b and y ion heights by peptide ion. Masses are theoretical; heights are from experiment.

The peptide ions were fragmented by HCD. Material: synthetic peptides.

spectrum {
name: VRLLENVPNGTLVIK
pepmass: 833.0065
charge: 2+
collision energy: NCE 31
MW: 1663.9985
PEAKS
mass=147.1128, height=38 [y1]
mass=256.1768, height=4 [b2]
mass=260.1969, height=51 [y2]
mass=359.2653, height=23 [y3]
mass=369.2609, height=1 [b3]
mass=412.7531, height=2 [b7^2]
mass=461.2794, height=1 [b8^2]
mass=472.3493, height=8 [y4]
mass=482.3449, height=6 [b4]
mass=518.3009, height=1 [b9^2]
mass=546.8116, height=6 [b10^2]
mass=573.3970, height=2 [y5]
mass=597.3355, height=26 [b11^2]
mass=611.3875, height=10 [b5]
mass=630.4185, height=4 [y6]
mass=653.8775, height=16 [b12^2]
mass=703.4117, height=8 [b13^2]
mass=725.4304, height=10 [b6]
mass=744.4614, height=2 [y7]
mass=759.9537, height=2 [b14^2]
mass=824.4988, height=100 [b7]
mass=841.5142, height=25 [y8]
mass=940.5826, height=2 [y9]
mass=1035.5946, height=9 [b9]
mass=1054.6255, height=5 [y10]
mass=1092.6160, height=6 [b10]
mass=1183.6681, height=2 [y11]
mass=1193.6637, height=23 [b11]
mass=1296.7522, height=2 [y12]
mass=1306.7478, height=33 [b12]
mass=1405.8162, height=43 [b13]
mass=1409.8362, height=2 [y13]
mass=1518.9003, height=14 [b14]
}

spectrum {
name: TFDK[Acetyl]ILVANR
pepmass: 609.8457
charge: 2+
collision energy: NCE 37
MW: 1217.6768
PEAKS
mass=175.1190, height=16 [y1]
mass=249.1234, height=18 [b2]
mass=289.1619, height=8 [y2]
mass=360.1990, height=35 [y3]
mass=364.1503, height=8 [b3]
mass=459.2674, height=43 [y4]
mass=534.2559, height=15 [b4]
mass=572.3515, height=100 [y5]
mass=647.3399, height=3 [b5]
mass=685.4355, height=66 [y6]
mass=855.5411, height=33 [y7]
mass=970.5680, height=69 [y8]
mass=1117.6365, height=2 [y9]
}

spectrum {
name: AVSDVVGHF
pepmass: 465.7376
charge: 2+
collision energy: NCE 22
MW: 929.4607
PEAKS
mass=166.0863, height=2 [y1]
mass=171.1128, height=32 [b2]
mass=258.1448, height=4 [b3]
mass=303.1452, height=3 [y2]
mass=360.1666, height=8 [y3]
mass=373.1718, height=4 [b4]
mass=380.6848, height=3 [y7^2]
mass=430.2191, height=3 [y8^2]
mass=459.2350, height=11 [y4]
mass=472.2402, height=4 [b5]
mass=558.3035, height=7 [y5]
mass=571.3086, height=1 [b6]
mass=673.3304, height=9 [y6]
mass=760.3624, height=100 [y7]
mass=859.4308, height=2 [y8]
}

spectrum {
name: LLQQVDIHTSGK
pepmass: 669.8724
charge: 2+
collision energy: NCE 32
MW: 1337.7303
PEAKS
mass=147.1128, height=22 [y1]
mass=204.1343, height=18 [y2]
mass=227.1754, height=53 [b2]
mass=291.1663, height=22 [y3]
mass=355.2340, height=28 [b3]
mass=392.2140, height=47 [y4]
mass=483.2926, height=18 [b4]
mass=529.2729, height=62 [y5]
mass=556.7884, height=18 [y10^2]
mass=613.3304, height=30 [y11^2]
mass=642.3569, height=51 [y6]
mass=697.3879, height=7 [b6]
mass=757.3839, height=91 [y7]
mass=810.4720, height=9 [b7]
mass=856.4523, height=100 [y8]
mass=947.5309, height=10 [b8]
mass=984.5109, height=71 [y9]
mass=1112.5695, height=47 [y10]
}

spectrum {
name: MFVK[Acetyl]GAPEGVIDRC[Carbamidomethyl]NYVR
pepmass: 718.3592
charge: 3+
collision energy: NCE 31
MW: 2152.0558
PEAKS
mass=175.1190, height=5 [y1]
mass=279.1162, height=19 [b2]
mass=378.1846, height=4 [b3]
mass=434.2163, height=6 [y6^2]
mass=626.3168, height=10 [y10^2]
mass=739.3644, height=35 [y12^2]
mass=774.8830, height=10 [y13^2]
mass=803.3937, height=100 [y14^2]
mass=867.4254, height=4 [y6]
mass=888.4465, height=60 [y15^2]
mass=937.9807, height=42 [y16^2]
mass=1011.5149, height=5 [y17^2]
}

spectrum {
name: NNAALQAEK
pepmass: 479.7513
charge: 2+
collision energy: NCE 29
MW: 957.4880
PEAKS
mass=147.1128, height=32 [y1]
mass=229.0931, height=62 [b2]
mass=276.1554, height=21 [y2]
mass=300.1302, height=32 [b3]
mass=347.1925, height=29 [y3]
mass=365.7083, height=3 [y7^2]
mass=371.1674, height=3 [b4]
mass=422.7298, height=3 [y8^2]
mass=475.2511, height=29 [y4]
mass=588.3351, height=74 [y5]
mass=659.3723, height=100 [y6]
mass=730.4094, height=88 [y7]
}

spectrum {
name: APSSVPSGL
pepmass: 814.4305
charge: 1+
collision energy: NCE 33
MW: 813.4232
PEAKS
mass=132.1019, height=1 [y1]
mass=169.0972, height=10 [b2]
mass=189.1234, height=2 [y2]
mass=256.1292, height=13 [b3]
mass=276.1554, height=12 [y3]
mass=343.1612, height=19 [b4]
mass=373.2082, height=100 [y4]
mass=442.2296, height=17 [b5]
mass=472.2766, height=6 [y5]
mass=743.3934, height=2 [y8]
}

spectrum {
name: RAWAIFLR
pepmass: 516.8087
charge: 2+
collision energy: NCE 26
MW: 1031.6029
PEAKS
mass=175.1190, height=100 [y1]
mass=228.1455, height=4 [b2]
mass=288.2030, height=2 [y2]
mass=373.2108, height=5 [b6^2]
mass=414.2248, height=2 [b3]
mass=435.2714, height=5 [y3]
mass=548.3555, height=6 [y4]
mass=598.3460, height=39 [b5]
mass=745.4144, height=44 [b6]
mass=805.4719, height=19 [y6]
mass=858.4985, height=57 [b7]
mass=876.5090, height=38 [y7]
}